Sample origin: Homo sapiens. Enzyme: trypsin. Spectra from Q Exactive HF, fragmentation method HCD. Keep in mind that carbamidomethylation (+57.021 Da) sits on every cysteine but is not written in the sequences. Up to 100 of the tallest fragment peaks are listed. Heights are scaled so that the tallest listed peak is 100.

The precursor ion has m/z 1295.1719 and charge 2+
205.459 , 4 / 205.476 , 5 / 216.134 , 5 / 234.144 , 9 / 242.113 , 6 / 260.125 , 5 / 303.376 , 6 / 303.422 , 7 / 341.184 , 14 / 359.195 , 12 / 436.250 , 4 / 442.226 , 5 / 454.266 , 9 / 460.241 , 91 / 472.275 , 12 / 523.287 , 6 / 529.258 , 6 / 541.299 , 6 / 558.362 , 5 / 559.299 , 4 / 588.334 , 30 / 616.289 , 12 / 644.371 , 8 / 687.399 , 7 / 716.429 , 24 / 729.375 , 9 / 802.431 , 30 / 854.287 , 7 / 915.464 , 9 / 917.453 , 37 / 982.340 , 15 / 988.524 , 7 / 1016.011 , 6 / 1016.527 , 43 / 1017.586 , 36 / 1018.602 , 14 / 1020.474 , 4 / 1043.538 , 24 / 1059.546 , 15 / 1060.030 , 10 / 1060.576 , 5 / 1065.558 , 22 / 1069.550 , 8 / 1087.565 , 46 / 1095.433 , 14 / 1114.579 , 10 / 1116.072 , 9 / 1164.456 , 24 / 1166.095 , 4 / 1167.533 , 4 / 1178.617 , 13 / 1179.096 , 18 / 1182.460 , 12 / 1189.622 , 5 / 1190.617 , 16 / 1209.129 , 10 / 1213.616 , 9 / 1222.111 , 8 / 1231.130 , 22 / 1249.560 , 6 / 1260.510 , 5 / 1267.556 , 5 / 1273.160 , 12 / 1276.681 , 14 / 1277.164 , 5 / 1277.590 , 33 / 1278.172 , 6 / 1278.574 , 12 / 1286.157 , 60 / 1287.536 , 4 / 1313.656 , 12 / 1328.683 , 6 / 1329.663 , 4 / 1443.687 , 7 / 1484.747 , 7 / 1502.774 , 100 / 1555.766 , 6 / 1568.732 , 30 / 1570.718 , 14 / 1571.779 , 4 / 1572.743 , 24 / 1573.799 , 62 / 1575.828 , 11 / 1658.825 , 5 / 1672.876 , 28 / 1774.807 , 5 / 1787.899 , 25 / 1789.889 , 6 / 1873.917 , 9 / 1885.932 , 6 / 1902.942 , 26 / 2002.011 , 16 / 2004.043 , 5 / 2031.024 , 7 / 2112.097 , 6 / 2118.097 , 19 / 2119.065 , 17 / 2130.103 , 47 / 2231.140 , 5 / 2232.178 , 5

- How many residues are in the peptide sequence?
  25 residues long.

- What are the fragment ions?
  234.144 = y2, 460.241 = y4, 588.334 = y5, 716.429 = y6, 1017.586 = y9, 1189.622 = y11, 1276.681 = y12, 1502.774 = y14, 1573.799 = y15, 1672.876 = y16, 1787.899 = y17, 1902.942 = y18, 2031.024 = y19, 1016.011 = y19 2+, 2118.097 = y20, 1059.546 = y20 2+, 2231.140 = y21, 1116.072 = y21 2+, 1209.129 = y23 2+, 260.125 = b3, 359.195 = b4, 472.275 = b5, 559.299 = b6, 687.399 = b7, 802.431 = b8, 917.453 = b9, 1016.527 = b10, 1087.565 = b11, 1313.656 = b13, 1572.743 = b16, 1774.807 = b18, 1873.917 = b19, 2002.011 = b20, 2130.103 = b21, 1065.558 = b21 2+, 1178.617 = b23 2+, 1222.111 = b24 2+, 216.134 = y2-H2O, 442.226 = y4-H2O, 1484.747 = y14-H2O, 1555.766 = y15-H2O, 1885.932 = y18-NH3, 242.113 = b3-H2O, 341.184 = b4-H2O, 454.266 = b5-H2O, 541.299 = b6-H2O, 1069.550 = b11-H2O, 2112.097 = b21-H2O, 1213.616 = b24-NH3 2+, 1286.157 = p-H2O 2+

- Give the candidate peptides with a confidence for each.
  TASVLSKDDVAPESGDTTVKKPESK, probability 99%

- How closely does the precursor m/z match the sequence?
  Calculated m/z: 1295.1663; error: +4.3 ppm.

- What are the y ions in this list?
  y2, y4, y5, y6, y9, y11, y12, y14, y15, y16, y17, y18, y19, y20, y21 and y23.

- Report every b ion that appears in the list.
  b3, b4, b5, b6, b7, b8, b9, b10, b11, b13, b16, b18, b19, b20, b21, b23 and b24.